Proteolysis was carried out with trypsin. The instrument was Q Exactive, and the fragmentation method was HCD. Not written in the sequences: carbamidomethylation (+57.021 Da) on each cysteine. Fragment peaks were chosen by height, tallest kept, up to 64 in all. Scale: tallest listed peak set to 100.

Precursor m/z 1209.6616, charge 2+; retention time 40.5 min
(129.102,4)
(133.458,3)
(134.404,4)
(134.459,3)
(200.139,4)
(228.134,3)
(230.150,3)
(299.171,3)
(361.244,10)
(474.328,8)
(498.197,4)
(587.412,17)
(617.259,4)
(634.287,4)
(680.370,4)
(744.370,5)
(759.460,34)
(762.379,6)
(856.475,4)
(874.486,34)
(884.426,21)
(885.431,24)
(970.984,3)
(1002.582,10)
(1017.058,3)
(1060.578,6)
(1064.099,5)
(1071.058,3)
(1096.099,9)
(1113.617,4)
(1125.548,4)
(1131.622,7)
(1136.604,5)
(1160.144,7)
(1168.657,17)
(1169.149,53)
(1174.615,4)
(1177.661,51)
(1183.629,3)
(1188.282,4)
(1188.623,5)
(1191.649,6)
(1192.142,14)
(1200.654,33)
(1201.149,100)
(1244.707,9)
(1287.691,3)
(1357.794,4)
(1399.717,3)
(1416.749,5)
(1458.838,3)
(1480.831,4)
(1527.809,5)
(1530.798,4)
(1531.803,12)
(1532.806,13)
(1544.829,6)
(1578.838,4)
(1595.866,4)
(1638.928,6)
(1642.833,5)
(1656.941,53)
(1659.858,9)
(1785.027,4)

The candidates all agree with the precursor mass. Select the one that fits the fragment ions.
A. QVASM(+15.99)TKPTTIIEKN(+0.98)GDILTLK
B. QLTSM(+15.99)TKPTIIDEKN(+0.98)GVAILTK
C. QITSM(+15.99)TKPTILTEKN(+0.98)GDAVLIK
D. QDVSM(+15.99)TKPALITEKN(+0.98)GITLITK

Best fit: A

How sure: confident
Assigned peaks:
1201.149 p-NH3^2
1656.941 y15
1177.661 p-CH4SO^2
759.460 y7
874.486 y8
1200.654 p-H2O^2
587.412 y5
1002.582 y9
361.244 y3
1659.858 b15
1096.099 y20^2
1244.707 y11
474.328 y4
1131.622 y10
1544.829 b14
1060.578 y19^2
1638.928 y15-H2O
762.379 b7
1527.809 b14-NH3
744.370 b7-H2O
1642.833 b15-NH3
1064.099 y20-CH4SO^2
1136.604 b21^2
1416.749 b13
1480.831 b14-CH4SO
1595.866 b15-CH4SO
856.475 y8-H2O
1785.027 y16
1174.615 b11
200.139 a2
129.102 y1-H2O
1357.794 y12
634.287 b6
1113.617 y10-H2O
617.259 b6-NH3
1287.691 b12
228.134 b2
1458.838 y13
1071.058 b20-H2O^2
1017.058 y18^2
230.150 internal TK
1399.717 b13-NH3
299.171 b3